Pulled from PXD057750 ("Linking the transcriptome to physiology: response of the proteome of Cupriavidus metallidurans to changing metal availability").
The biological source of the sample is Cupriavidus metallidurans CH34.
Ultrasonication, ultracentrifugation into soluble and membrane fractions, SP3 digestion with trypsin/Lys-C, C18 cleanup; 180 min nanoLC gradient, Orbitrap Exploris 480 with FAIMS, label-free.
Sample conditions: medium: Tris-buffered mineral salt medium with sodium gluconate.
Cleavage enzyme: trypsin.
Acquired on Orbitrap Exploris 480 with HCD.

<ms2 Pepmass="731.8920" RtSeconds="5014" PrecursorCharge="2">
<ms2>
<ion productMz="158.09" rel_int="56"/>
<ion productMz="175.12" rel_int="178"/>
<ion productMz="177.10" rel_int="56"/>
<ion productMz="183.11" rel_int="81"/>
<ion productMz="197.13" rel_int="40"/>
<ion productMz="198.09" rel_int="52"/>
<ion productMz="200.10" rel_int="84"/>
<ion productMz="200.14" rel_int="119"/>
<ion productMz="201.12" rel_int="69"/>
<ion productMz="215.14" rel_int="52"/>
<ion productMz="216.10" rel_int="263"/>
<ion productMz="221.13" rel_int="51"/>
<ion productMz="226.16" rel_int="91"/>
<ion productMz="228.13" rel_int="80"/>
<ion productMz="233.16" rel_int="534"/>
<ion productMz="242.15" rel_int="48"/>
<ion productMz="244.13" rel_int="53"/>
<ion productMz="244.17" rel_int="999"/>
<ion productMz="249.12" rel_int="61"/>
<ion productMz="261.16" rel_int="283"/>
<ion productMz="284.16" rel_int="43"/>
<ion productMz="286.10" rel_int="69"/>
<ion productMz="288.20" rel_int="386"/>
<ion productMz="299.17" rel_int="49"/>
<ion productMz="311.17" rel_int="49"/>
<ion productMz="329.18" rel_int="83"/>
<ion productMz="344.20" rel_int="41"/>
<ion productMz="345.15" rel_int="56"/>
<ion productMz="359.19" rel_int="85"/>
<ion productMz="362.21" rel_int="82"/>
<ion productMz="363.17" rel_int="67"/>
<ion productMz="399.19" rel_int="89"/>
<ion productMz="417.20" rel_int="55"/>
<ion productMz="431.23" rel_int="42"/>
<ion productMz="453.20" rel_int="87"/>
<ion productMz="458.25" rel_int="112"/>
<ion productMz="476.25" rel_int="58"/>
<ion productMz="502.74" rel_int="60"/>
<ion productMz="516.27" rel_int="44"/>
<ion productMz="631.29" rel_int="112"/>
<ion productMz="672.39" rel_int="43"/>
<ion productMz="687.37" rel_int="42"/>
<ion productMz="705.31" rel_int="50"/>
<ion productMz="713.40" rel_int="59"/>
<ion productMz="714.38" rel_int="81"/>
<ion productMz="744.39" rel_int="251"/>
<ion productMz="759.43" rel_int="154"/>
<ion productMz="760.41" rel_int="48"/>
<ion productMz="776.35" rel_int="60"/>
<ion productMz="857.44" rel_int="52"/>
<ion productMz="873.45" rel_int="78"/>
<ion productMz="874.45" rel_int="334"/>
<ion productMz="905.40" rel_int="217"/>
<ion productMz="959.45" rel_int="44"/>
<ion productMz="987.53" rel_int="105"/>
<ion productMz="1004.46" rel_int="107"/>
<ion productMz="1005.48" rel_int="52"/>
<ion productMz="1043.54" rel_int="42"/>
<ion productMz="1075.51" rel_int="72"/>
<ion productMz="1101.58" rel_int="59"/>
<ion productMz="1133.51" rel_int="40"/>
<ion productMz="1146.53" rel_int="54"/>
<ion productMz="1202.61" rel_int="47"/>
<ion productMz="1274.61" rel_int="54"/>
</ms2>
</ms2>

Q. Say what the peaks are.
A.
| m/z | ion |
|---|---|
| 244.17 | y2 |
| 359.19 | y3 |
| 672.39 | y6 |
| 759.43 | y7 |
| 874.45 | y8 |
| 987.53 | y9 |
| 1101.58 | y10 |
| 1202.61 | y11 |
| 261.16 | b2 |
| 362.21 | b3 |
| 476.25 | b4 |
| 226.16 | y2-H2O |
| 344.20 | b3-H2O |
| 233.16 | a2 |
| 197.13 | internal-TI-H2O |
| 198.09 | internal-TN-H2O |
| 200.14 | internal-NI-CO |
| 215.14 | internal-TI |
| 216.10 | internal-TN |
| 221.13 | internal-FT-CO |
| 228.13 | internal-NI |
| 249.12 | internal-FT |
| 311.17 | internal-TNI-H2O |
| 329.18 | internal-TNI |
| 345.15 | internal-FTN-H2O |
| 363.17 | internal-FTN |
| 417.20 | internal-IN(deam)ST |

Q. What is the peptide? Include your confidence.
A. IFTNIN(deam)STIVDPK (confidence 98%)

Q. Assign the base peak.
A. At m/z 244.17 the ion is y2, which denotes the last 2 residues (PK), charge 1+.

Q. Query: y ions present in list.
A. y2, y3, y6, y7, y8, y9, y10 and y11.

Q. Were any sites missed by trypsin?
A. No, none.

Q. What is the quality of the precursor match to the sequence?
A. Using the theoretical m/z of 731.8930, one obtains an error of -1.4 ppm.